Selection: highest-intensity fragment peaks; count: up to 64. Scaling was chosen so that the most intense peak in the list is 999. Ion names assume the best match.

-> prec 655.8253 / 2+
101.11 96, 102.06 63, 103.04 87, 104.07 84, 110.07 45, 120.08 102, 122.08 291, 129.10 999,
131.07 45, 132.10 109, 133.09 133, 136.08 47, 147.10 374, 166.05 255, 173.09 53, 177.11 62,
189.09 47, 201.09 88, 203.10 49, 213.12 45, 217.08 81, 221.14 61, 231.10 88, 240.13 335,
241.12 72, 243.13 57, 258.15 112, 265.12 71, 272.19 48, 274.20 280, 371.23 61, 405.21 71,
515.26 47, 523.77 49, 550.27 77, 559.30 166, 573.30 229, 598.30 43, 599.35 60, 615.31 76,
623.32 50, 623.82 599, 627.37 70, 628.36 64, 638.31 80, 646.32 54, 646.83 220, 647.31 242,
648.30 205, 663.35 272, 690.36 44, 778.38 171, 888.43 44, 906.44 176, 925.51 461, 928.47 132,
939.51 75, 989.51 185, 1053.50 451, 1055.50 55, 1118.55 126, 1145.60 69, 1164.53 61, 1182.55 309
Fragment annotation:
- y1 +M[+15.9949], 166.05
- y2 +V, 265.12
- y4 +RE, 550.27
- y5 +L, 663.35
- y6 +D, 778.38
- y7 +Q, 906.44
- y8 +F, 1053.50
- y9 +E, 1182.55
- b2 +KE, 258.15
- b3 +F, 405.21
- b5 +QD, 648.30
- b8(2+) +LRE, 523.77
- b9 +V, 1145.60
- b9(2+), 573.30
- y5-CH4SO, 599.35
- y5-NH3, 646.32
- y7-H2O, 888.43
- y8-CH4SO, 989.51
- y9-CH4SO, 1118.55
- y9-H2O, 1164.53
- b2-H2O, 240.13
- b2-NH3, 241.12
- b4-H2O, 515.26
- a1, 101.11
- p-CH4SO(2+), 623.82
- p-H2O(2+), 646.83
- p-NH3(2+), 647.31
- immonium E, 102.06
- immonium F, 120.08
Candidates: {"KEFQDLREVM[+15.9949]": "almost certain, 99%"}
Calculated monoisotopic mass: 1309.6336 Da | Error: +1.8 ppm | Cleavages seen: 8 of 9 | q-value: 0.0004 | From protein: mRNA export factor GLE1 (GLE1, Q53GS7) | Protein positions: 182-191 | Observed mass: 1309.636 Da | Order taken from the database: R7-E8

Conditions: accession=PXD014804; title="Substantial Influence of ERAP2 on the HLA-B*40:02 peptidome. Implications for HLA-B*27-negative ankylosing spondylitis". The sample under study is from Homo sapiens. Sample details: strain: HMy2.C1R transfected with HLA-B*40:02; material: B lymphoblastoid cells; extract: HLA class I-bound peptides (W6/32 immunoaffinity, acid elution). Proteolytic digestion was not part of the sample preparation. How were the spectra acquired? On Q Exactive, using HCD.